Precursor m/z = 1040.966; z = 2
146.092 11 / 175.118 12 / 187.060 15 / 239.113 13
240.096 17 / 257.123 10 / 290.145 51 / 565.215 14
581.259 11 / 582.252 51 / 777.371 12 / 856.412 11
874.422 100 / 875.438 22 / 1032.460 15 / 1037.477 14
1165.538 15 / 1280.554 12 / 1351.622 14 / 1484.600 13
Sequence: QQLNDMADQYPTGTLDDR, secure, 99%
Formula: C85H133N25O34S
Matched intensity: 83%
Backbone bonds with an ion: 9 of 17
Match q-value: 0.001
Protein: Uncharacterized protein (AFUA_3G14665, Q4WYY2)
Observed mass: 2079.917 Da
Order not shown by the fragments: L3-M6, T12-D16
Peak labels: y1 at 175.118, b2-18 at 239.113, b2-17 at 240.096, b2 at 257.123, y2 at 290.145, b5-18 at 581.259, b5-17 at 582.252, y7 at 777.371, y8-18 at 856.412, y8 at 874.422, p-17(2+) at 1032.460, y9 at 1037.477, y10 at 1165.538, y11 at 1280.554, y12 at 1351.622

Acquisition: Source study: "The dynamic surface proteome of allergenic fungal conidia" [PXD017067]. The study profiles surface-exposed and secreted proteins of allergenic fungal conidia by trypsin shaving, comparing the Aspergillus fumigatus surface proteome across growth temperatures and germination stages, and extends the comparison to Alternaria alternata, Penicillium rubens and Cladosporium herbarum. Proteolysis: trypsin. Spectrometer: Q Exactive.